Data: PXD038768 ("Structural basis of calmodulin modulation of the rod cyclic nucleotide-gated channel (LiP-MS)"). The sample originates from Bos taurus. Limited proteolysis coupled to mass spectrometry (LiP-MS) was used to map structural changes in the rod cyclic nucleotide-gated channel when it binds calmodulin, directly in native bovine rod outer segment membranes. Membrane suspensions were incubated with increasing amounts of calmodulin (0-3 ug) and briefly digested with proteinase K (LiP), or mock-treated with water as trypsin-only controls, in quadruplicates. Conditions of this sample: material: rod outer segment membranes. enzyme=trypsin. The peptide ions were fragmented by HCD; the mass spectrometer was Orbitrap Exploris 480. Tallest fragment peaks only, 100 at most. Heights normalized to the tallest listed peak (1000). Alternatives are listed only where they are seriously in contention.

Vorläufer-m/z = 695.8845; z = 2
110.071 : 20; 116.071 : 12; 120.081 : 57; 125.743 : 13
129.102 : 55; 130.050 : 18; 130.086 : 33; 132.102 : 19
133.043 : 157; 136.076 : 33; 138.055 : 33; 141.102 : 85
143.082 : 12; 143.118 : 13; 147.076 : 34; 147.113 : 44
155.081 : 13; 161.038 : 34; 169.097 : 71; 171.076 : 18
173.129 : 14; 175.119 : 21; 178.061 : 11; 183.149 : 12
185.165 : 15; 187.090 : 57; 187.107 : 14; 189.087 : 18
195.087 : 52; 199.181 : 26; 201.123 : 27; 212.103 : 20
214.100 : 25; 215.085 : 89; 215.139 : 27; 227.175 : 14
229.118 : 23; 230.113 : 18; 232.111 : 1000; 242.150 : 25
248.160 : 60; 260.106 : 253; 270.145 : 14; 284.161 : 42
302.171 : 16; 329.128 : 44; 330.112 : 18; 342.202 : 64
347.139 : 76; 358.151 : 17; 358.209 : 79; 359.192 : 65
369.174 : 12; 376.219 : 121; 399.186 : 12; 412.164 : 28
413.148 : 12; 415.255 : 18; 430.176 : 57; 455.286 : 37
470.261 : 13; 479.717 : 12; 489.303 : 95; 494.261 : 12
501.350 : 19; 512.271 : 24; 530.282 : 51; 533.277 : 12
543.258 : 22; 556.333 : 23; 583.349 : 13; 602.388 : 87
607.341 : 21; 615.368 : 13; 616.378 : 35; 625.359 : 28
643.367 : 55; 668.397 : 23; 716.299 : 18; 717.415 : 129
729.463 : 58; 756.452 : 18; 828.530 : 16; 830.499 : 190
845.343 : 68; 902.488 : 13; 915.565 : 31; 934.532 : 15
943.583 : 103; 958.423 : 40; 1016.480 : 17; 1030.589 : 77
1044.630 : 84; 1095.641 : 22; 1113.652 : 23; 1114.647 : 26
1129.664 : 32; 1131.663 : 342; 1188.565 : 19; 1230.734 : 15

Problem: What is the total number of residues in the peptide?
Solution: Residues: 12.

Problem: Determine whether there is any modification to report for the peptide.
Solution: Yes. Reportable: carbamidomethylation on C1.

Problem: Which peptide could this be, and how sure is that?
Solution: C(cam)VSTLLDLIQTK
Probability: 99%
Other candidates: none found

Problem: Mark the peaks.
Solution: 129.102 y1-H2O, 130.086 y1-NH3, 133.043 a1, 147.113 y1, 169.097 int(VS-H2O), 171.076 int(ST-H2O), 187.107 int(VS), 189.087 int(ST), 199.181 int(LL-CO), 201.123 int(LD-CO), 212.103 int(QT-H2O), 215.139 int(TL), 227.175 int(LL), 229.118 int(LD), 230.113 int(QT), 232.111 a2, 242.150 int(IQ), 248.160 y2, 260.106 b2, 284.161 int(STL-H2O), 302.171 int(STL), 329.128 b3-H2O, 342.202 int(LLD), 347.139 b3, 358.209 y3-H2O, 359.192 y3-NH3, 376.219 y3, 415.255 int(STLL), 430.176 b4-H2O, 455.286 int(LLDL), 470.261 int(DLIQ), 489.303 y4, 543.258 b5-H2O, 602.388 y5, 717.415 y6, 830.499 y7, 943.583 y8, 1044.630 y9, 1113.652 y10-H2O, 1114.647 y10-H2O M+1, 1131.663 y10, 1230.734 y11
Probably mixed in: GHYTEGAELVDSVLDVVRK/3 at m/z 696.36, with 195.087 b2, 358.151 b3, 501.350 y4, 616.378 y5, 716.299 b7, 729.463 y6, 828.530 y7, 845.343 b8, 915.565 y8, 958.423 b9, 1030.589 y9, 1129.664 y10